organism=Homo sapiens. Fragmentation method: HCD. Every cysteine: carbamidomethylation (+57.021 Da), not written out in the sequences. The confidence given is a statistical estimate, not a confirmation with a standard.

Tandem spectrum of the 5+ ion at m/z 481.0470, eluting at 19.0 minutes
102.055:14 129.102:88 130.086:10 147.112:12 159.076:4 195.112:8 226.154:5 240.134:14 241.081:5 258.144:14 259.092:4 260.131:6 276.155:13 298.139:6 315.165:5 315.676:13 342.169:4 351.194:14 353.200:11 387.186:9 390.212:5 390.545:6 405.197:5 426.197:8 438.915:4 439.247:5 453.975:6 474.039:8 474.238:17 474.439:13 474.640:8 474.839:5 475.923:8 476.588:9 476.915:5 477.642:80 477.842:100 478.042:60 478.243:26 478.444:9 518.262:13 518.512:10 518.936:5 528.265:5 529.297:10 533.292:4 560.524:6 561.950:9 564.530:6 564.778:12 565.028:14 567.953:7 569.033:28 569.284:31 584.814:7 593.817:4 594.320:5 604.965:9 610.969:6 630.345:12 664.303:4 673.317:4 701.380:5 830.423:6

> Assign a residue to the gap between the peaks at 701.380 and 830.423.
The gap is 129.043, which matches glutamate (E), residue mass 129.043.

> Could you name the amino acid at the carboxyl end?
Lysine (K)

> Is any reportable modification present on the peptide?
The answer is no.

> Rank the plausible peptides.
KGEQKEEEEKEVKEAPKEEK, probability 99%

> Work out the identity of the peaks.
y1 +K = 147.112; y2 +E = 276.155; y3 +E = 405.197; y4 +K = 533.292; y5 +P = 630.345; y5++ = 315.676; y6 +A = 701.380; y6++ = 351.194; y7 +E = 830.423; y9++ +VK = 529.297; y9+++ = 353.200; y10++ +E = 593.817; y11+++ +K = 438.915; y14+++ +EEE = 567.953; y15+++ +E = 610.969; b3 +KGE = 315.165; y1-H2O = 129.102; y1-NH3 = 130.086; y2-H2O = 258.144; y3-H2O = 387.186; y10-H2O++ = 584.814; b3-NH3 = 298.139; b4-NH3 = 426.197; b6-NH3++ = 342.169; b11-NH3++ = 664.303; precursor-NH3^5 = 477.642; E immonium = 102.055; y11+++ M+1 = 439.247; precursor-NH3^5 M+1 = 477.842; precursor-NH3^5 M+2 = 478.042; precursor-NH3^5 M+3 = 478.243; y10++ M+1 = 594.320

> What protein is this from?
Neurofilament medium polypeptide (NEFM, P07197), residues 698 to 717.

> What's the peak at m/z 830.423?
The identity of the m/z 830.423 peak is y7: the last 7 residues (EAPKEEK), charge 1+.